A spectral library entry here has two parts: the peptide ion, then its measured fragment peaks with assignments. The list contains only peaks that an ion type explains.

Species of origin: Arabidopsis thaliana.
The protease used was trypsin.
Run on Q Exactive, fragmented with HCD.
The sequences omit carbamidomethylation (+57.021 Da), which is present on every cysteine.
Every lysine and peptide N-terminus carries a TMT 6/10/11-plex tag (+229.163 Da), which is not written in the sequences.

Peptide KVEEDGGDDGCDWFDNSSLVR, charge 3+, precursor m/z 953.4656
159.0939 <309> "immonium W"
175.1219 <555> "y1"
202.0882 <81> "internal NS"
230.1731 <454> "intact tag"
274.1912 <68> "y2"
294.2215 <218> "b1++"
343.7560 <63> "b2++"
387.2766 <92> "y3"
408.2795 <248> "b3++"
472.7989 <177> "b4++"
474.3091 <102> "y4"
530.3165 <999> "b5++"
558.8267 <104> "b6++"
559.3334 <105> "b6++ isotope"
561.3482 <140> "y5"
587.3357 <137> "b7++"
587.4402 <179> "b1"
644.8533 <633> "b8++"
675.3906 <739> "y6"
702.3666 <743> "b9++"
730.8819 <252> "b10++"
790.4115 <415> "y7"
859.4114 <194> "b12-H2O++"
868.4101 <820> "b12++"
937.4802 <441> "y8"
947.4566 <321> "precursor-H2O+++"
947.7784 <126> "precursor-NH3+++"
1059.6179 <199> "b5"
1123.5691 <441> "y9"
1238.6053 <150> "y10"
1288.6813 <81> "b8"
1455.6694 <186> "y12"
1456.6552 <123> "y12 isotope"
1799.7631 <112> "y16"
Conf.: 99%

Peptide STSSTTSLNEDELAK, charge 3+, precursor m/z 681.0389
216.1053 <69> "internal NE-CO"
226.0862 <76> "internal NE-H2O"
230.1733 <684> "intact tag"
244.0957 <162> "internal NE"
245.0825 <153> "internal ED"
359.1253 <91> "internal NED"
376.2813 <767> "y1"
447.3186 <999> "y2"
505.2951 <73> "b3"
560.4093 <297> "y3"
592.3285 <211> "b4"
665.3693 <94> "a5"
671.4560 <78> "y4-H2O"
675.3601 <89> "precursor-NH3+++"
689.4486 <195> "y4"
693.3771 <231> "b5"
776.4202 <100> "b6-H2O"
794.4231 <251> "b6"
804.4824 <229> "y5"
863.4442 <373> "b7-H2O"
864.4580 <100> "b7-H2O isotope"
881.4556 <326> "b7"
916.5074 <67> "y6-NH3"
933.5259 <102> "y6"
934.5432 <76> "y6 isotope"
994.5318 <108> "b8"
1143.6160 <79> "y8-NH3"
Conf.: 99%